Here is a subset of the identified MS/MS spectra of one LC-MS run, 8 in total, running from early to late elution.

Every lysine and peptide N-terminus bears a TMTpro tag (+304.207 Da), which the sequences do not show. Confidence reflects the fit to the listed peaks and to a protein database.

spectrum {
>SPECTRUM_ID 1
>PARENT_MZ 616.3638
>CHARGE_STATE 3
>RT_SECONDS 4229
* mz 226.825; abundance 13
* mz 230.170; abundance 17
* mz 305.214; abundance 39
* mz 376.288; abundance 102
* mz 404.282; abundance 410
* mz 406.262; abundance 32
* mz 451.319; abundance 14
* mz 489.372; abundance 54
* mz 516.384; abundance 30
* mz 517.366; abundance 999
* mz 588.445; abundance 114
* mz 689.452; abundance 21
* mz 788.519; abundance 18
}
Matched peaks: tag ion (305.214), b1+ (406.262), y1+ (451.319), b4+ (689.452), b5+ (788.519)
Best candidate: TILGVYQETSK
Est. probability: 90%
From protein: Alginate export domain-containing protein (Bd3348, Q6MI29) | Position in protein: 212-222 | Observed mass: 1846.070 Da | Order taken from the database: I2-G4, Y6-S10

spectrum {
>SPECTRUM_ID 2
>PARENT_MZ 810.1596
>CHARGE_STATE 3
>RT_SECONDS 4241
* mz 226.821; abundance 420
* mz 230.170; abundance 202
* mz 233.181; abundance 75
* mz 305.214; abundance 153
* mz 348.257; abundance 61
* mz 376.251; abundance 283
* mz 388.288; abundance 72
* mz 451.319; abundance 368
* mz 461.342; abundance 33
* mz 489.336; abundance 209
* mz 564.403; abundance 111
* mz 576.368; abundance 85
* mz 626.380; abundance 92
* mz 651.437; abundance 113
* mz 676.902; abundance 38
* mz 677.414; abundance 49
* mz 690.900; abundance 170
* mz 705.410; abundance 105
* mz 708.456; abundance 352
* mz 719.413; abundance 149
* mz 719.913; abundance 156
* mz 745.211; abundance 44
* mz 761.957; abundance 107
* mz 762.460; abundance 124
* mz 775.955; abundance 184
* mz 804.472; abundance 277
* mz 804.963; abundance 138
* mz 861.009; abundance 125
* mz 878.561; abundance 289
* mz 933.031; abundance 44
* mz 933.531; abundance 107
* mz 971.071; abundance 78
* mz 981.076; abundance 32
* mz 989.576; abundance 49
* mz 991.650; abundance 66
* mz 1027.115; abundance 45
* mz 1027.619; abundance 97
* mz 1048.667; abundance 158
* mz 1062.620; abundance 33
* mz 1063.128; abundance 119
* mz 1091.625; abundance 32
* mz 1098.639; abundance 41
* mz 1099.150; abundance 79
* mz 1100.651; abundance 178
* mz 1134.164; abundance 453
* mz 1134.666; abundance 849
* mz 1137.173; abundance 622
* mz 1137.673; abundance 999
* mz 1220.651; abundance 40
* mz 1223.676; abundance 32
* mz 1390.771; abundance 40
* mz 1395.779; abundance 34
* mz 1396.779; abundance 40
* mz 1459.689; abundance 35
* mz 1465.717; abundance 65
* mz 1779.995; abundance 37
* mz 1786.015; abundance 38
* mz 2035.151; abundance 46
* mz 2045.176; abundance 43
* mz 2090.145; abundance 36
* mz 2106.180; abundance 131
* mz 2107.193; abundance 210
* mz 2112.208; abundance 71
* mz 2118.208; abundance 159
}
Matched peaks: tag ion (305.214), a1+ (348.257), b1+ (376.251), y1+ (451.319), a2+ (461.342), b2+ (489.336), y2+ (564.403), b3+ (576.368), b6++ (626.380), y3+ (651.437), a4+ (677.414), b7++ (690.900), b4+ (705.410), y4+ (708.456), b8++ (719.413), b8++ 13C (719.913), b9++ (775.955), b10++ (804.472), b11++ (861.009), y6+ (878.561), b13++ (933.031), b14++ (989.576), y7+ (991.650), y14++ (1027.115), y14++ 13C (1027.619), y8+ (1048.667)
Best candidate: ALSENKEGLGLGSLK
Est. probability: 99%
From protein: ABC-type transport system involved in gliding motility (gldG, Q6MP41) | Position in protein: 224-238 | Observed mass: 2427.457 Da | Order taken from the database: N5-K6

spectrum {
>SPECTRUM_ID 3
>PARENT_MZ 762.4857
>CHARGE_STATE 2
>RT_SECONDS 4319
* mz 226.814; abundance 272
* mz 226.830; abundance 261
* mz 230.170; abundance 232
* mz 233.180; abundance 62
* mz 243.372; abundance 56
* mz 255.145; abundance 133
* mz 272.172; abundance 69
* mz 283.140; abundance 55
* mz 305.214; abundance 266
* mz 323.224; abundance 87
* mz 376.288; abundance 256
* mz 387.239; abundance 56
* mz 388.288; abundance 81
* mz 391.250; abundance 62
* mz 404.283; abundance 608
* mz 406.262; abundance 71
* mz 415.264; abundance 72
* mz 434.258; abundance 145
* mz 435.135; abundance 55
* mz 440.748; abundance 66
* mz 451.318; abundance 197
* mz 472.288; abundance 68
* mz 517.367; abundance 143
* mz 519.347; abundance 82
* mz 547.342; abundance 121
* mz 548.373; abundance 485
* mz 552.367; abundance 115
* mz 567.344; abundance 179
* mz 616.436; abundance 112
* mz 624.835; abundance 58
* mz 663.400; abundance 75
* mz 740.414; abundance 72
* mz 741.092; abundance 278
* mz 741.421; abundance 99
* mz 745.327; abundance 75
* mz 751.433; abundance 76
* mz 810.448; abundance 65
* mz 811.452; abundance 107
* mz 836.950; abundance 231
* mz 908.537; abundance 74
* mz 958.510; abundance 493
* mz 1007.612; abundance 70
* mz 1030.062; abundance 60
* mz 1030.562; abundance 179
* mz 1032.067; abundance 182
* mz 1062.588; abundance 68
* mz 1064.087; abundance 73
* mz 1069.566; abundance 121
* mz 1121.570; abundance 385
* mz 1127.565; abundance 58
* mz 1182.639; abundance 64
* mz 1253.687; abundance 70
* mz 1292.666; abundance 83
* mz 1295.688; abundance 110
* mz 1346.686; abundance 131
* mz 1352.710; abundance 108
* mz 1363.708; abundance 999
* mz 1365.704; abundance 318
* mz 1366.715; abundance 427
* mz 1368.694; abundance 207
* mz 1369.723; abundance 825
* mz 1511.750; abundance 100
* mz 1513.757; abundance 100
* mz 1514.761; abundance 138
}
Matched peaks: tag ion (305.214), a1+ (376.288), b1+ (404.283), y1+ (451.318), b2+ (517.367), y2+ (552.367), b3+ (616.436), y3-H2O+ (663.400), y5+ (908.537), y6+ (1007.612)
Best candidate: VIVNLETK
Est. probability: 90%
From protein: Copper-containing nitrite reductase (Bd2608, Q6MK08) | Position in protein: 54-61 | Observed mass: 1522.957 Da | Order taken from the database: N4-E6
Probably co-isolated: VYPSFGNLAPR, charge 2, m/z 762.93; its peaks: y2+ (272.172), b2+ (567.344), b4+ (751.433), y9+ (958.510), b7+ (1069.566), y10+ (1121.570), b9+ (1253.687)

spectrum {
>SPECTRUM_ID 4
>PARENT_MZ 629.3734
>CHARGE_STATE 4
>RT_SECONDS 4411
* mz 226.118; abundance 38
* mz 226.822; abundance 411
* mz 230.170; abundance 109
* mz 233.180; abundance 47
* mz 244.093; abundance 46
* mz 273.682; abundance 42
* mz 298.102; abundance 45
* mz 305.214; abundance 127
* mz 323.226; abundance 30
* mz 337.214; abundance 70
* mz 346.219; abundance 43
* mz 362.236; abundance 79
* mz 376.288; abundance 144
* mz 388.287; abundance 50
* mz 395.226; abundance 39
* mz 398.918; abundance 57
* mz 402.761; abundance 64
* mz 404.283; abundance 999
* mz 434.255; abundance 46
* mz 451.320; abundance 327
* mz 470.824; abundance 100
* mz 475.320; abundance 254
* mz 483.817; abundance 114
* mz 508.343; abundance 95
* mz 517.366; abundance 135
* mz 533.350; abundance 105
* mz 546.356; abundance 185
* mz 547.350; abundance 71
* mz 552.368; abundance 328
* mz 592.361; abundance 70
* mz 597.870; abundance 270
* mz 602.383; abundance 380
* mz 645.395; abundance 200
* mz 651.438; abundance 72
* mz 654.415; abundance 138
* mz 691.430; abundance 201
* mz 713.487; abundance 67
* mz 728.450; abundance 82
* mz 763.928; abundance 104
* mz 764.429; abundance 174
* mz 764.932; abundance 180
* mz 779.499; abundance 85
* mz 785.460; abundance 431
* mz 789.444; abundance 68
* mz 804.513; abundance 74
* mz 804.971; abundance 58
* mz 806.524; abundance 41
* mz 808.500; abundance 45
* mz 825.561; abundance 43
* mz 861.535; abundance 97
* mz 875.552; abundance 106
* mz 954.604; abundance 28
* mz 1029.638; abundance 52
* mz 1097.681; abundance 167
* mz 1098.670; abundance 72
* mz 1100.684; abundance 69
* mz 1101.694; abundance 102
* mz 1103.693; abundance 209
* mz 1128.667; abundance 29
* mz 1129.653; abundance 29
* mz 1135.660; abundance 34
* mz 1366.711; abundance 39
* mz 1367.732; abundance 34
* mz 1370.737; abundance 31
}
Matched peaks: tag ion (305.214), y1+ (451.320), y3++ (470.824), y2+ (508.343), b3+ (592.361), b4+ (691.430), y8++ (763.928), y8++ 13C (764.429), y8++ 13C2 (764.932), b5+ (804.513), b6+ (875.552)
Best candidate: TVSVLALPNDEMKGK
Est. probability: 90%
From protein: Ribonuclease Y 1 (rny1, Q6MNQ3) | Position in protein: 211-225 | Observed mass: 2513.464 Da | Order taken from the database: T1-S3, P8-M12

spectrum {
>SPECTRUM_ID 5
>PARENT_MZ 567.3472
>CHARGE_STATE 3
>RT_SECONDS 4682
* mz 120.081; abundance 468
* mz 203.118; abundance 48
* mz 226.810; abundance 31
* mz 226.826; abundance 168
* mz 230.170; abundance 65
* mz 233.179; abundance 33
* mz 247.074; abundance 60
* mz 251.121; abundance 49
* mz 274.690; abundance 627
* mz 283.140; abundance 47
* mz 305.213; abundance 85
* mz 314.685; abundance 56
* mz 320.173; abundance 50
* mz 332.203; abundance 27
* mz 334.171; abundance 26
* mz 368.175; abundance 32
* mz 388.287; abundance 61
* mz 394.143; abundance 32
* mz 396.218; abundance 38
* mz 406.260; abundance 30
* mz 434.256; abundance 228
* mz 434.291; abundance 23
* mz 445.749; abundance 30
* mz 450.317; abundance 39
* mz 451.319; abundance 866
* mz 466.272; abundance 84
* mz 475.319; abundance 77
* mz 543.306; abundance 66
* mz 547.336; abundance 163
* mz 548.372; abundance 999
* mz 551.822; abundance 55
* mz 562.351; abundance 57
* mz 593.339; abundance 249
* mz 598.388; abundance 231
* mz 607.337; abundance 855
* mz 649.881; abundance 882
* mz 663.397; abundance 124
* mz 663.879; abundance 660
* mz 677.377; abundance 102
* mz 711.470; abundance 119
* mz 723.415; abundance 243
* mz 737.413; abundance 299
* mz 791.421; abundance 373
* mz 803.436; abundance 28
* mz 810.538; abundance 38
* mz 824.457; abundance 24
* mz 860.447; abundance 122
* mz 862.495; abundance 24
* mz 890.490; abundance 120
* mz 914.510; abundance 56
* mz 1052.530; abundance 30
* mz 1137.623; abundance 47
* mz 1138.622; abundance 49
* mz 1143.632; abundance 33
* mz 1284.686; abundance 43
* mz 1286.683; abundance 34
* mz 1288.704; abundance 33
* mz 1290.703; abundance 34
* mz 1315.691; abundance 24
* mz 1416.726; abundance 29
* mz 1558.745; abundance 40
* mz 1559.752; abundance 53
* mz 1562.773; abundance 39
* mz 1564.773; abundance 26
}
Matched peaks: immonium F (120.081), tag ion (305.213), y1-NH3+ (434.291), y1+ (451.319), b2+ (475.319), b3+ (562.351), y2+ (598.388), b4+ (677.377), y3+ (711.470), b5+ (791.421), y4+ (810.538), a6+ (862.495), b6+ (890.490)
Best candidate: GLSDNVVIFK
Est. probability: 99%
From protein: Peptide ABC transporter, permease protein (Bd0358, Q6MQU8) | Position in protein: 249-258 | Observed mass: 1699.020 Da | Order taken from the database: G1-L2

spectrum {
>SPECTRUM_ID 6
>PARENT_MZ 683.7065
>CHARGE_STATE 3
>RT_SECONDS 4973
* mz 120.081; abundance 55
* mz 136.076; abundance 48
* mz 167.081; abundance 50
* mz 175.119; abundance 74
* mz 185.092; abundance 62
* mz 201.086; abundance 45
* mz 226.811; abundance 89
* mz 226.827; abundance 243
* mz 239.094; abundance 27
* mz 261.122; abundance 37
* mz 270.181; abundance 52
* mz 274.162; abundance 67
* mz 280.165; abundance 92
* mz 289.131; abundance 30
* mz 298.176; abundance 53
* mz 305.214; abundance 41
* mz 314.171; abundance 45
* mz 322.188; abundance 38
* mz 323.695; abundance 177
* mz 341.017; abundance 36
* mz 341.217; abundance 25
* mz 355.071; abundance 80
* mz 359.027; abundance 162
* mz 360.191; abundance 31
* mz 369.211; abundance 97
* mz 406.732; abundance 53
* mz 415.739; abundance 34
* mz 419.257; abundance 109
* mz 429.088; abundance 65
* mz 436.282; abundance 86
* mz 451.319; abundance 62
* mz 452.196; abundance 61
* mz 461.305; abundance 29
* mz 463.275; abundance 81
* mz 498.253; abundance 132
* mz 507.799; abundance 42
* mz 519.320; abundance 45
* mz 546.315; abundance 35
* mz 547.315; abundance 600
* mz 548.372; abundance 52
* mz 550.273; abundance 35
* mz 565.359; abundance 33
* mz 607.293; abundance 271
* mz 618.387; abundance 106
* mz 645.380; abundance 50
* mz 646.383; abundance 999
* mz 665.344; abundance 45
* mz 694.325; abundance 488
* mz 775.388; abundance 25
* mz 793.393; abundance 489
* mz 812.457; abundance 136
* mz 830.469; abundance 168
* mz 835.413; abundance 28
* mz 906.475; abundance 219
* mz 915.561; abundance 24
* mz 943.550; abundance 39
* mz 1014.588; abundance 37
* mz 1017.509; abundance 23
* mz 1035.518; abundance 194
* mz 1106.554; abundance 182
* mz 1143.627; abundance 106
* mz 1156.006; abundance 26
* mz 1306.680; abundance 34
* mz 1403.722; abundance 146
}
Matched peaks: immonium F (120.081), internal PS-H2O (167.081), y1+ (175.119), internal PS (185.092), internal AE (201.086), internal PSI-H2O (280.165), internal PSI (298.176), tag ion (305.214), internal IAE (314.171), y2+ (322.188), internal PSIA (369.211), b1+ (419.257), internal PSIAE (498.253), a2+ (519.320), b2+ (547.315), y4+ (550.273), y5+ (607.293), a3+ (618.387), b3+ (646.383), y6+ (694.325), y7-H2O+ (775.388), y7+ (793.393), b5-H2O+ (812.457), b5+ (830.469), y8+ (906.475), a6+ (915.561), b6+ (943.550), b7+ (1014.588), y9-H2O+ (1017.509), y9+ (1035.518), y10+ (1106.554), b8+ (1143.627), y12+ (1306.680), y13+ (1403.722)
Best candidate: NQVPSIAEIVSGNNFR
Est. probability: 99%
From protein: Uncharacterized protein (Bd3026, Q6MIW9) | Position in protein: 1264-1279 | Observed mass: 2048.098 Da | Order taken from the database: none

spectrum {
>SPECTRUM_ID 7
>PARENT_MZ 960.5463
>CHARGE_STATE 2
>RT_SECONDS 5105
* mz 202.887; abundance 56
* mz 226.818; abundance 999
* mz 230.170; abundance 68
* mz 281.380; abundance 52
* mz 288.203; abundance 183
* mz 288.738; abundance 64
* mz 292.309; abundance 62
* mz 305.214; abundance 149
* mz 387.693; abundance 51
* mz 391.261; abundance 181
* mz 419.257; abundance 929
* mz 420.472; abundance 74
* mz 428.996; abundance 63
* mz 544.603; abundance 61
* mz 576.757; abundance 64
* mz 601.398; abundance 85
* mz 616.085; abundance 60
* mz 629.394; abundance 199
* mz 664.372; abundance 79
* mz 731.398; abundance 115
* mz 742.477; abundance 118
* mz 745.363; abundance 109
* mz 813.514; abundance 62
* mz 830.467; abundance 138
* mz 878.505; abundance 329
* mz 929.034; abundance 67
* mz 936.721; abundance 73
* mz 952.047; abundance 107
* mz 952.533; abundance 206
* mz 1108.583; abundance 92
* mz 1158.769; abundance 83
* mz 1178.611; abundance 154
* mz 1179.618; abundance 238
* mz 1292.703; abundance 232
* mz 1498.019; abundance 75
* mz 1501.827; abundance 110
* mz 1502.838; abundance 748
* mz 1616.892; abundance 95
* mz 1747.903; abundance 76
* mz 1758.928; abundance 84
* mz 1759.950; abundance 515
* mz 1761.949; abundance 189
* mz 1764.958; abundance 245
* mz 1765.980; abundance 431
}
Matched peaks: tag ion (305.214), a1+ (391.261), b1+ (419.257), a3+ (601.398), b3+ (629.394), y6+ (664.372), b4+ (742.477), b5+ (813.514), y8+ (878.505), y11+ (1178.611), y14+ (1501.827)
Best candidate: NPLLANDTIGTLAFR
Est. probability: 90%
From protein: Cell wall surface anchor family protein (Bd1334, Q6MNC5) | Position in protein: 789-803 | Observed mass: 1919.078 Da | Order taken from the database: P2-L3, N6-D7, T8-I9, G10-R15

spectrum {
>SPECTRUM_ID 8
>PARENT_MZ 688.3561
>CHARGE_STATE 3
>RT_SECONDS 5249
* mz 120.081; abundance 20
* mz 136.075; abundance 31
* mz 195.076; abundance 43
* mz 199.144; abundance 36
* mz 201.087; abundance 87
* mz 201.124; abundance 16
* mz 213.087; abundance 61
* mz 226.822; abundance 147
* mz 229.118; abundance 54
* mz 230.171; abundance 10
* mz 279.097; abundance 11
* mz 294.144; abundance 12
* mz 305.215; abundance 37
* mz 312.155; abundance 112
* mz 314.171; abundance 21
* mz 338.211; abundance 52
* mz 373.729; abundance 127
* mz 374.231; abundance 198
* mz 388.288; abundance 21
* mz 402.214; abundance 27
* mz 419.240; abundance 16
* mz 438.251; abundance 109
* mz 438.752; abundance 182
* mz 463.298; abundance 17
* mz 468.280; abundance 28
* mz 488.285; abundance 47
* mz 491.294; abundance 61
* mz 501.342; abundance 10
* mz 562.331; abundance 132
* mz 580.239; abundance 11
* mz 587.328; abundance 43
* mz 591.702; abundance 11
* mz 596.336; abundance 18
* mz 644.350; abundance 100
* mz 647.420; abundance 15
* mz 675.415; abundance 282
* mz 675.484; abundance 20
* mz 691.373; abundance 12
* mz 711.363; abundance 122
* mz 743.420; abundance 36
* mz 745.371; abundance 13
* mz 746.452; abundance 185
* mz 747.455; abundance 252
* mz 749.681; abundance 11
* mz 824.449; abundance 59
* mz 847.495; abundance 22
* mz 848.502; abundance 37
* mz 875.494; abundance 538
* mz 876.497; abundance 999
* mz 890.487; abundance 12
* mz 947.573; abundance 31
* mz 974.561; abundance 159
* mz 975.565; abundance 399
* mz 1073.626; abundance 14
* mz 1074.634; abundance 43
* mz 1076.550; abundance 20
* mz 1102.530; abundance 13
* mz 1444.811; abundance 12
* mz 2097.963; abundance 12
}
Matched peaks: immonium F (120.081), immonium Y (136.075), tag ion (305.215), y3-NH3+ (402.214), y3+ (419.240), b1+ (468.280), y5+ (587.328), b2+ (596.336), y6+ (644.350), b3+ (711.363), y7+ (743.420), b4+ (824.449), y8+ (890.487), y10+ (1076.550), b6+ (1102.530)
Best candidate: YQDLYDAFVGPAPFR
Est. probability: 90%
From protein: FecR protein domain-containing protein (Bd3031, Q6MIW4) | Position in protein: 358-372 | Observed mass: 2062.046 Da | Order taken from the database: P11-A12, P13-R15

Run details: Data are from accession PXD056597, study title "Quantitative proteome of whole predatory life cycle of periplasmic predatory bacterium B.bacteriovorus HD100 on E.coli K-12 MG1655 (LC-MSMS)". Sample organism: Bdellovibrio bacteriovorus HD100. Sample details: strain: HD100 and K-12 MG1655; material: cell pellet; genotype: wild type; medium: Ca/HEPES buffer. Protease: trypsin. MS instrument: Orbitrap Fusion Lumos.